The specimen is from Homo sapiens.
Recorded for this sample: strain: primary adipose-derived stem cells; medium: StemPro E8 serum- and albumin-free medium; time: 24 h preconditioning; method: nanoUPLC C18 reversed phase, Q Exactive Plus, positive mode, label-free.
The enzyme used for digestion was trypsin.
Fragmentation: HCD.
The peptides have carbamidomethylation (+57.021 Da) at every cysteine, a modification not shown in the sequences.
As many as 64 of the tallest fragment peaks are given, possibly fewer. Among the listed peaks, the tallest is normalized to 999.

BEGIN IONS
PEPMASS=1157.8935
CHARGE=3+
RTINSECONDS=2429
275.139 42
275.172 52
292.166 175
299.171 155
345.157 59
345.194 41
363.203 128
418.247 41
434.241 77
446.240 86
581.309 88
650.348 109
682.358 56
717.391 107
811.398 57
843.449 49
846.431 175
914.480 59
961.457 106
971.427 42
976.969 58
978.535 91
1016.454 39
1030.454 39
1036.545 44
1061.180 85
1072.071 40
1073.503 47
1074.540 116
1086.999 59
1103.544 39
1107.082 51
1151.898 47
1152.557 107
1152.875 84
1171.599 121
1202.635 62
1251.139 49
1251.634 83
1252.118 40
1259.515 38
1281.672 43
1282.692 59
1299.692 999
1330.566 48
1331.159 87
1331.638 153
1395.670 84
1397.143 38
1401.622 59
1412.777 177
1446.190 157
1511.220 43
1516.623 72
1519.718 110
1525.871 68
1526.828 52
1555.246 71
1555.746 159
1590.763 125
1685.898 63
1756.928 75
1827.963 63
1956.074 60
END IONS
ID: YKAAFTECCQAADKAACLLPKLDELRDEGK
Assignment confidence: 0.99
Competing matches: none in contention
PTMs: only the fixed ones
Error: -1.3 ppm
Intensity explained: 78%
Bond coverage: 22 of 29
Source protein: Albumin (ALB, P02768)
Order not fixed by the main ion series: C9-Q10, A12-D13, L25-K30
Ion assignments:
717.39	y6
846.43	y7
961.46	y8
1074.54	y9
1202.64	y10
1299.69	y11
650.35	y11(2+)
1412.78	y12
1525.87	y13
1685.90	y14
843.45	y14(2+)
1756.93	y15
1827.96	y16
914.48	y16(2+)
1956.07	y17
978.54	y17(2+)
1107.08	y20(2+)
1251.14	y22(2+)
1331.16	y23(2+)
1395.67	y24(2+)
1446.19	y25(2+)
1519.72	y26(2+)
1555.25	y27(2+)
1590.76	y28(2+)
1103.54	y29(3+)
292.17	b2
363.20	b3
434.24	b4
581.31	b5
682.36	b6
811.40	b7
971.43	b8
1259.52	b10
1330.57	b11
1516.62	b13
1030.45	b18(2+)
1087.00	b19(2+)
1281.67	y11-H2O
1511.22	y26-NH3(2+)
275.14	b2-NH3
345.19	b3-H2O
1151.90	parent-H2O(3+)
345.16	int. ACL
418.25	int. KAAF
1251.63	y22(2+) iso1
1555.75	y27(2+) iso1